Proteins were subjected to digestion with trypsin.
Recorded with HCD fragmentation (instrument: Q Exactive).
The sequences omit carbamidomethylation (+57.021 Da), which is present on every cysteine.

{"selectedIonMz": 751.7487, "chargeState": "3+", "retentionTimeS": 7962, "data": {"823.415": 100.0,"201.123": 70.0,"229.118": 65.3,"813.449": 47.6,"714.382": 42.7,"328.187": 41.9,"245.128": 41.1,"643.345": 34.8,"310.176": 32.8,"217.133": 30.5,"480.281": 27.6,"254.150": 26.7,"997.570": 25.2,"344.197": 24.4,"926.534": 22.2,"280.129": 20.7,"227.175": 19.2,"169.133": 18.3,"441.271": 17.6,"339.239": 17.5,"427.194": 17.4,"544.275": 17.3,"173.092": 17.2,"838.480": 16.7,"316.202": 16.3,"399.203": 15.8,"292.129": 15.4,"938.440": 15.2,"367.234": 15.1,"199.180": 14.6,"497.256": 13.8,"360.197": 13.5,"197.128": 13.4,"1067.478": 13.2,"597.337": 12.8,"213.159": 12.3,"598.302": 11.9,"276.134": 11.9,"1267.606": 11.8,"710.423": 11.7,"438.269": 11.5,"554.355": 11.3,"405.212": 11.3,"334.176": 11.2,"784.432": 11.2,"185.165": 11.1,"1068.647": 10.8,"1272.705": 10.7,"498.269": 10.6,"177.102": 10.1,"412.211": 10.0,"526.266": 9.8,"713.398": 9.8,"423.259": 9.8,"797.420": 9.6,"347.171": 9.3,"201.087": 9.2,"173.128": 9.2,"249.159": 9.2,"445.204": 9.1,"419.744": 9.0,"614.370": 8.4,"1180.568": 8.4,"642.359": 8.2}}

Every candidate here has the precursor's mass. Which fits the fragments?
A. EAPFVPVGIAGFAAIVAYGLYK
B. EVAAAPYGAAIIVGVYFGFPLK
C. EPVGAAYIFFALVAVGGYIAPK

Choice A, EAPFVPVGIAGFAAIVAYGLYK. Matches (b and y ions) = 13 for A, 1 for B and 0 for C.

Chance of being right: 99%
Assigned peaks: 310.176 = y2; 423.259 = y3; 480.281 = y4; 643.345 = y5; 714.382 = y6; 813.449 = y7; 926.534 = y8; 997.570 = y9; 1272.705 = y12; 201.087 = b2; 445.204 = b4; 544.275 = b5; 797.420 = b8; 280.129 = b3-H2O; 427.194 = b4-H2O; 526.266 = b5-H2O; 173.092 = a2; 254.150 = internal PVG; 276.134 = internal AGF; 292.129 = internal AYG; 334.176 = internal VAY; 344.197 = internal PFV; 347.171 = internal AGFA; 367.234 = internal PVGI; 405.212 = internal AYGL; 438.269 = internal PVGIA; 597.337 = internal PFVPVG